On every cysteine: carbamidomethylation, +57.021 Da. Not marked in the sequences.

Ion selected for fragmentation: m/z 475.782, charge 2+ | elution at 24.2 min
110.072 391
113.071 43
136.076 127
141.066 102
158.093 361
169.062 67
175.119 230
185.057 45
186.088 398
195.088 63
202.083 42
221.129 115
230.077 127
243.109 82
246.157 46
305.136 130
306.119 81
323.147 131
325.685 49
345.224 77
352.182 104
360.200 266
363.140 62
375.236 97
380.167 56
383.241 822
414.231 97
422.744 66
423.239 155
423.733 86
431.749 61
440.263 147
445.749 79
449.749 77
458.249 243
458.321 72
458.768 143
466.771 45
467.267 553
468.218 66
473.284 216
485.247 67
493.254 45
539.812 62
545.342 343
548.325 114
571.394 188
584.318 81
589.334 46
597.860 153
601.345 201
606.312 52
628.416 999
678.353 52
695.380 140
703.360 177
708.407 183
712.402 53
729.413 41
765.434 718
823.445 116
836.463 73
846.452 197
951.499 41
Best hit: ANHGLLVAR
How sure: 0.99
Competing matches: -
Mods: none; Molecular formula: C41H71N15O11; Bonds covered: 8 of 8; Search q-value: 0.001; Species: Homo sapiens; Cleavage: one end was not made by the enzyme; Residues whose order the peaks leave open: none
Interpreted peaks: 175.12 [y1] | 246.16 [y2] | 345.22 [y3] | 571.39 [y5] | 628.42 [y6] | 383.24 [y7^2] | 440.26 [y8^2] | 186.09 [b2] | 323.15 [b3] | 380.17 [b4] | 493.25 [b5] | 431.75 [y8-NH3^2] | 169.06 [b2-NH3] | 305.14 [b3-H2O] | 306.12 [b3-NH3] | 363.14 [b4-NH3] | 158.09 [a2] | 466.77 [parent-H2O^2] | 467.27 [parent-NH3^2] | 195.09 [int(HG)] | 110.07 [imm. H]

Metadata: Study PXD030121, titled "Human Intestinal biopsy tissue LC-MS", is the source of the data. The material is from Homo sapiens. Conditions of this sample: material: colon biopsy tissue; clinical group: severe ulcerative colitis; treatment: none (no infliximab history). Cleaved with trypsin. Peptides were fragmented with HCD and the spectra were recorded on Orbitrap Exploris 480.